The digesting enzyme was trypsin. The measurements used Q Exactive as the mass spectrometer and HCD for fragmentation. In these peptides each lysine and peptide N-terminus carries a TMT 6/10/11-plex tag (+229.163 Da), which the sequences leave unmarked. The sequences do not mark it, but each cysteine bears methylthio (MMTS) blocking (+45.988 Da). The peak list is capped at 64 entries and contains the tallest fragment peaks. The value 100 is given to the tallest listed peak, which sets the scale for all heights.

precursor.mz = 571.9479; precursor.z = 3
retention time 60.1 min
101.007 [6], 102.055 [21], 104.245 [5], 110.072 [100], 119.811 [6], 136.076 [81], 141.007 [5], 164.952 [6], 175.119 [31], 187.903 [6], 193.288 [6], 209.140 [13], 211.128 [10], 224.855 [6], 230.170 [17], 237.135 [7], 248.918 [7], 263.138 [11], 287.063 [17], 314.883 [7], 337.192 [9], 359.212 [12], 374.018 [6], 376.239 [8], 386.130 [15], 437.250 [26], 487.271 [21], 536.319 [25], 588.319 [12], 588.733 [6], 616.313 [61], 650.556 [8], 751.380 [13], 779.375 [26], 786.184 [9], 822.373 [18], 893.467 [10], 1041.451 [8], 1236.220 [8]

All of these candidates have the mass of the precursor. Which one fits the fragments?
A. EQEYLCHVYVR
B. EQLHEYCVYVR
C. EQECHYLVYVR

Answer: A, EQEYLCHVYVR.

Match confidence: 0.99
Peaks accounted for: imm. H 110.07 | imm. Y 136.08 | b(3) 616.31 | y(1) 175.12 | y(3) 437.25 | b(4) 779.38 | y(4) 536.32 | imm. E 102.06 | b(2) 487.27 | y(6) 822.37 | cleaved tag 230.17 | int(CH) 287.06 | int(CHV) 386.13 | a(4) 751.38 | int(HV-CO) 209.14 | b(1) 359.21 | a(3) 588.32 | int(VY) 263.14 | y(5)++ 337.19 | b(6) 1041.45 | int(HV) 237.14